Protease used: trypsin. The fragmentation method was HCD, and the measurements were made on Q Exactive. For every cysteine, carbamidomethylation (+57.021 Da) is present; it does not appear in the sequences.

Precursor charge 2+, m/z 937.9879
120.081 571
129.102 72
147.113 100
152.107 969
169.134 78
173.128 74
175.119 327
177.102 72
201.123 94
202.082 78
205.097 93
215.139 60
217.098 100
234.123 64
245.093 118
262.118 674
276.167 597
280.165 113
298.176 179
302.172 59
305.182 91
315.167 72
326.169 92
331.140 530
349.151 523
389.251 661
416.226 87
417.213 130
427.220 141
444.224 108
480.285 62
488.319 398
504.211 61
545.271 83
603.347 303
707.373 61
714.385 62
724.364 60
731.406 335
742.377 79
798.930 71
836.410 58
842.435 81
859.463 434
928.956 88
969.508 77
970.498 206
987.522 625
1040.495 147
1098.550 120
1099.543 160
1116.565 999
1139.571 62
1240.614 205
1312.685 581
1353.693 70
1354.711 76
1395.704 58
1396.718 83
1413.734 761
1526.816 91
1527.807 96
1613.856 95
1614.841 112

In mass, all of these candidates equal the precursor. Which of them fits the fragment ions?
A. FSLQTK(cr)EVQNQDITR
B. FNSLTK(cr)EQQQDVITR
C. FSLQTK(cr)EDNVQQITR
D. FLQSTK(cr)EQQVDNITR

B

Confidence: high, 99%
Identified fragments: 1116.57 [y9], 1413.73 [y11], 262.12 [b2], 389.25 [y3], 987.52 [y8], 276.17 [y2], 1312.69 [y10], 120.08 [imm(F)], 331.14 [b3-H2O], 349.15 [b3], 859.46 [y7], 488.32 [y4], 731.41 [y6], 175.12 [y1], 603.35 [y5], 970.50 [y8-NH3], 298.18 [internal-TK(cr)], 1099.54 [y9-NH3], 427.22 [internal-TK(cr)E], 1098.55 [y9-H2O], 245.09 [b2-NH3], 280.17 [internal-TK(cr)-H2O], 444.22 [b4-H2O], 1527.81 [y12+i], 1613.86 [y13], 201.12 [internal-SL], 326.17 [internal-K(cr)E], 1526.82 [y12], 1396.72 [y11-NH3], 545.27 [b5-H2O], 842.44 [y7-NH3], 742.38 [b6-NH3], 202.08 [internal-NS], 969.51 [y8-H2O], 173.13 [internal-SL-CO], 315.17 [internal-NSL], 234.12 [a2], 714.39 [y6-NH3], 707.37 [y11^2], 215.14 [internal-LT], 302.17 [internal-SLT]